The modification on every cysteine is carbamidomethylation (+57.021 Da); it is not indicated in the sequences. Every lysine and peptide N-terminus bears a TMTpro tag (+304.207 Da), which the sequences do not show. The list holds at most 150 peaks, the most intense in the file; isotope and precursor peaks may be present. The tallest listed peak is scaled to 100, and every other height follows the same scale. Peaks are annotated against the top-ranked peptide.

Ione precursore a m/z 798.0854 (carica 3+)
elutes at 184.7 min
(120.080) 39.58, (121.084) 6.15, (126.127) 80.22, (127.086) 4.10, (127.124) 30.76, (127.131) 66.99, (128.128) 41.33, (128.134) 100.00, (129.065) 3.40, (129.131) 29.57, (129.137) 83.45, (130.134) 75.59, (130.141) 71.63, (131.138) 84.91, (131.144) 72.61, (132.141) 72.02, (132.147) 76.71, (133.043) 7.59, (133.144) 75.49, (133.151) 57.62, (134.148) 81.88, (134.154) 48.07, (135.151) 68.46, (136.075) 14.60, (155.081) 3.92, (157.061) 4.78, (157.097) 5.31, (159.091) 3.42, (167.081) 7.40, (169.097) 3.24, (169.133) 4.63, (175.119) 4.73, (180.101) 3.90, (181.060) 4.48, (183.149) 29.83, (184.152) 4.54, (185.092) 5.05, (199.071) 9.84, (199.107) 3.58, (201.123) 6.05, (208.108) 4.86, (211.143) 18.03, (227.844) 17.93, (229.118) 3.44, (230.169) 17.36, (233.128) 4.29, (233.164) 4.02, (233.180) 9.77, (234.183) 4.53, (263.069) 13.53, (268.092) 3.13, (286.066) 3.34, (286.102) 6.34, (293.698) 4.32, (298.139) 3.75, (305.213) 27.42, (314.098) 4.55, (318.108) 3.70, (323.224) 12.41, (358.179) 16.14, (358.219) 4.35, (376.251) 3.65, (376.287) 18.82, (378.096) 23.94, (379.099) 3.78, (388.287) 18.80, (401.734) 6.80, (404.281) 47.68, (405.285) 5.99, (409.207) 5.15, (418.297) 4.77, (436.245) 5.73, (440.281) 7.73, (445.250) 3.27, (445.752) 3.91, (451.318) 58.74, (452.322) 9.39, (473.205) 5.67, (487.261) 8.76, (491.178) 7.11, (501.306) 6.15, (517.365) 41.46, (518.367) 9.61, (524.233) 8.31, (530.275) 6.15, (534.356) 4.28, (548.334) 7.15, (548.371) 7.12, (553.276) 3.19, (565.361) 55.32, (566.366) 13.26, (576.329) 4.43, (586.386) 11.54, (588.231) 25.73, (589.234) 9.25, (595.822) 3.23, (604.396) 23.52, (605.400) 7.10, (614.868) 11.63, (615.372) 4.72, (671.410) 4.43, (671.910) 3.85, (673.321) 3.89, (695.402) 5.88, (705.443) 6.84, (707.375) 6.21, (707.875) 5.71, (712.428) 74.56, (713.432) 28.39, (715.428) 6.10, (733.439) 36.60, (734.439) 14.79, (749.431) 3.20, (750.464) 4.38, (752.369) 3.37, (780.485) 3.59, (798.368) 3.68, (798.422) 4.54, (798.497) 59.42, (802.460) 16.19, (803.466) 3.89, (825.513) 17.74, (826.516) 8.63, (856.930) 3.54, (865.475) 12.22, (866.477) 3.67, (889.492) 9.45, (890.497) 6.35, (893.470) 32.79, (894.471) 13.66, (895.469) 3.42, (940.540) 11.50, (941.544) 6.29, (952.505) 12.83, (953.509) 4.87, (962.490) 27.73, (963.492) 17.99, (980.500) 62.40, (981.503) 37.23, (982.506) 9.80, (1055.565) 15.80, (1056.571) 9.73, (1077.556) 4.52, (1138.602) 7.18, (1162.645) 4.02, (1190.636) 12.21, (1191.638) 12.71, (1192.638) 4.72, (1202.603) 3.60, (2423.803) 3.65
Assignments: 451.318 is y1 +K; 565.361 is y2 +N; 712.428 is y3 +F; 825.513 is y4 +I; 940.540 is y5 +D; 1055.565 is y6 +N[Deamidated]; 1202.603 is y7 +M[Oxidation]; 404.281 is b1 +V; 517.365 is b2 +L; 604.396 is b3 +S; 733.439 is b4 +E; 893.470 is b5 +C; 980.500 is b6 +S; 1077.556 is b7 +P; 1190.636 is b8 +L; 548.334 is y2-NH3; 695.402 is y3-NH3; 1138.602 is y7-CH4SO; 586.386 is b3-H2O; 715.428 is b4-H2O; 962.490 is b6-H2O; 376.287 is a1; 705.443 is a4; 865.475 is a5; 952.505 is a6; 1162.645 is a8; 157.097 is internal SP-CO; 167.081 is internal SP-H2O; 183.149 is internal PL-CO; 185.092 is internal SP; 201.123 is internal LS; 211.143 is internal PL; 229.118 is internal DI; 263.069 is internal M[Oxidation]N[Deamidated]; 358.179 is internal PLM[Oxidation]; 378.096 is internal M[Oxidation]N[Deamidated]D; 473.205 is internal PLM[Oxidation]N[Deamidated]; 491.178 is internal LM[Oxidation]N[Deamidated]D; 588.231 is internal PLM[Oxidation]N[Deamidated]D; 120.080 is Imm-F; 133.043 is Imm-C(cam); 305.213 is intact tag; 126.127 is tag reporter; 127.124 is tag reporter; 127.131 is tag reporter; 128.128 is tag reporter; 128.134 is tag reporter; 129.131 is tag reporter; 129.137 is tag reporter; 130.134 is tag reporter; 130.141 is tag reporter; 131.138 is tag reporter; 131.144 is tag reporter; 132.141 is tag reporter; 132.147 is tag reporter; 133.144 is tag reporter; 133.151 is tag reporter; 134.148 is tag reporter; 134.154 is tag reporter; 135.151 is tag reporter; 121.084 is Imm-F iso1; 184.152 is internal PL-CO iso1; 379.099 is internal M[Oxidation]N[Deamidated]D iso1; 405.285 is b1 iso1; 452.322 is y1 iso1; 518.367 is b2 iso1; 566.366 is y2 iso1; 589.234 is internal PLM[Oxidation]N[Deamidated]D iso1; 605.400 is b3 iso1; 713.432 is y3 iso1; 734.439 is b4 iso1; 826.516 is y4 iso1; 866.477 is a5 iso1; 894.471 is b5 iso1; 895.469 is b5 iso2; 941.544 is y5 iso1; 953.509 is a6 iso1; 963.492 is b6-H2O iso1; 981.503 is b6 iso1; 982.506 is b6 iso2; 1056.571 is y6 iso1; 1191.638 is b8 iso1; 1192.638 is b8 iso2
Proposed peptide: VLSECSPLM[Oxidation]N[Deamidated]DIFNK (confidence 0.99)
Modified residues: oxidation on M9 and deamidation on N10
Formula: C92[13C]14H172N20[15N]4O33S2
Theoretical neutral mass: 2391.2311 Da
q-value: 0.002
Protein: Coatomer subunit beta (COPB1, P53618)
Taxon: Homo sapiens
Measured neutral mass: 2391.234 Da
Residues whose order the peaks leave open: none

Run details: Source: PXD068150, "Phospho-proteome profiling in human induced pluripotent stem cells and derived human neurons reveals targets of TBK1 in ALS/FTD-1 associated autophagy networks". Sample species: Homo sapiens. The sample: method: TMTpro 18-plex, Orbitrap HCD MS2. Enzymatic digestion was performed using trypsin. Fragmentation | HCD.